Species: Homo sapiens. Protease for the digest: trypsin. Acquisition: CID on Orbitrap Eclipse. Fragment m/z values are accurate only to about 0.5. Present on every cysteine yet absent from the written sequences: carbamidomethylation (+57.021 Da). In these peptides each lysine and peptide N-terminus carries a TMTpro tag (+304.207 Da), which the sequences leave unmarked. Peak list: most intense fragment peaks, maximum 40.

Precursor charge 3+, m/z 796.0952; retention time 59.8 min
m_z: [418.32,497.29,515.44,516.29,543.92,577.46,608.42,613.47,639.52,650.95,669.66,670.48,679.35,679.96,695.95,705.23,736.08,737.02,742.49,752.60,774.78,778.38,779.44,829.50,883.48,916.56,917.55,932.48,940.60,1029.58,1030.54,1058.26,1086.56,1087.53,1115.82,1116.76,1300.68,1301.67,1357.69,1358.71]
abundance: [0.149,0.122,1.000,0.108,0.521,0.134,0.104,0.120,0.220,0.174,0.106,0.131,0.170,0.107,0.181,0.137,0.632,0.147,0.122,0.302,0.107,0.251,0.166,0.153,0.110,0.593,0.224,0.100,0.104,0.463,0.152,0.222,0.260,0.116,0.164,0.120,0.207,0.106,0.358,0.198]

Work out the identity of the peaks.
b1 at 418.32, y5 at 497.29, y11²⁺ or b2 at 515.44, y12²⁺ at 543.92, y13²⁺ at 608.42, b10²⁺ at 650.95, b11-H2O²⁺ at 670.48, b11²⁺ at 679.35, y16²⁺ at 736.08, b4 at 742.49, y8 at 778.38, b5 at 829.50, b6 at 916.56, b6 M+1 at 917.55, y10 at 932.48, y11 at 1029.58, y11 M+1 at 1030.54, b20²⁺ at 1058.26, y12 at 1086.56, y12 M+1 at 1087.53, b10 at 1300.68, b10 M+1 at 1301.67, b11 at 1357.69, b11 M+1 at 1358.71

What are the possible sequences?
{"LPNLSSPSAEGPPGPPSGPAPR": "very high"}

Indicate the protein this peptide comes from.
Target of Myb1 membrane trafficking protein (TOM1, O60784), residues 457 to 478.

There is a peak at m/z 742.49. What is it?
The peak at m/z 742.49 is b4: the first 4 residues (LPNL), charge 1+.

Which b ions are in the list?
b1, b4, b5, b6, b10, b11 and b20.